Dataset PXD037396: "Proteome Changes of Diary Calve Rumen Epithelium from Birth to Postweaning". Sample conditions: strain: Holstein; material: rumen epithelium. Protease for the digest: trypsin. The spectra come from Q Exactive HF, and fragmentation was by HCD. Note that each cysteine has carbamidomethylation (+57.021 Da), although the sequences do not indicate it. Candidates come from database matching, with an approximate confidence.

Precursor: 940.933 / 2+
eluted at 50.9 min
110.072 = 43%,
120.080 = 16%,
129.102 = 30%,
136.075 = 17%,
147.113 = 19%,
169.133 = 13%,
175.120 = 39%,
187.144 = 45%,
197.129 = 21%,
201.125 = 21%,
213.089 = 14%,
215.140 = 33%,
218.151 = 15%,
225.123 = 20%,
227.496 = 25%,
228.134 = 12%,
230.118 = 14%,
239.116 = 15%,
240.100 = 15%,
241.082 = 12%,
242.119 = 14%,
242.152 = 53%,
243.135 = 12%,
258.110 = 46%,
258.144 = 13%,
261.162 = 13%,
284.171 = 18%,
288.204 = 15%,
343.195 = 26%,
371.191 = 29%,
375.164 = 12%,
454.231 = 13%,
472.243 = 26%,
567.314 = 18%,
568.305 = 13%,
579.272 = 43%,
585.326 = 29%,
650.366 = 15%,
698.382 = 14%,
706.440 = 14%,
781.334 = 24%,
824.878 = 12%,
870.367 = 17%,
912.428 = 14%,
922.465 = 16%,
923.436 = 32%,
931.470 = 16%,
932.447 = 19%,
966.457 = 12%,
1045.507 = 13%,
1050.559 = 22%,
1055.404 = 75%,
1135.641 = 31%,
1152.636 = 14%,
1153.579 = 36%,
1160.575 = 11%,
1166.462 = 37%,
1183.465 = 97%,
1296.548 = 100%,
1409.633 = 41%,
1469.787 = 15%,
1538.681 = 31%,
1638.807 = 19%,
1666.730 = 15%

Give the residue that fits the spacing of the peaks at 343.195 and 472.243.
Taking the difference yields 129.048, in agreement with glutamate (E), residue mass 129.043.

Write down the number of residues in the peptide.
Its length is 15 residues.

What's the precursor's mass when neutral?
The neutral mass is 1879.851 Da, from (m/z − 1.00728) × 2.

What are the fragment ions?
175.120 [y1], 187.144 [a2], 197.129 [b2-H2O], 215.140 [b2], 225.123 [int. EL-H2O], 240.100 [int. QE-H2O], 243.135 [int. EL], 258.110 [int. QE], 343.195 [b3], 371.191 [int. IQE], 454.231 [b4-H2O], 472.243 [b4], 567.314 [b5-H2O], 568.305 [b5-NH3], 579.272 [y4], 585.326 [b5], 781.334 [y6], 824.878 [y13-H2O 2+], 1055.404 [y8], 1166.462 [y9-NH3], 1183.465 [y9], 1296.548 [y10], 1409.633 [y11], 1538.681 [y12], 1666.730 [y13]

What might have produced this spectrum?
TIQELLQNCSDCLMR - 0.99

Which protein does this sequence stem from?
Desmoplakin (DSP, E1BKT9), residues 80 to 94.